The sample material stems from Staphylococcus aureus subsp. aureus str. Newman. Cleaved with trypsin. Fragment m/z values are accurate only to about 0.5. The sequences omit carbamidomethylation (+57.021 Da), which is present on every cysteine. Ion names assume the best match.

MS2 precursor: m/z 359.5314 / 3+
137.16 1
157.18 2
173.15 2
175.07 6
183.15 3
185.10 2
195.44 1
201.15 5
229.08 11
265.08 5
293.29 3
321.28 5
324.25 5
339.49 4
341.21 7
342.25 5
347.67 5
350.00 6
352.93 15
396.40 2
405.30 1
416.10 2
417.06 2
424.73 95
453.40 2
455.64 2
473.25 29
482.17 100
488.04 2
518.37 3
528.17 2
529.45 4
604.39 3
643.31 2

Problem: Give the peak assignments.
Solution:
mz,ion
185.10,y1 +R[Label:13C(6)15N(4)]
396.40,y6^2
424.73,y7^2 +G
482.17,y8^2 +D
229.08,b2 +ID
473.25,y8-18^2
201.15,a2

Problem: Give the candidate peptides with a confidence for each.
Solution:
1) IDGLNQDK[Label:13C(6)15N(2)]R[Label:13C(6)15N(4)]	99%

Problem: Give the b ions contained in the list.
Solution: b2.

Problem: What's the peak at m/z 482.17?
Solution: At m/z 482.17 the ion is y8^2, which denotes the last 8 residues (DGLNQDKR), charge 2+.

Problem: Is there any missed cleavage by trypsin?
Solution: No missed cleavages.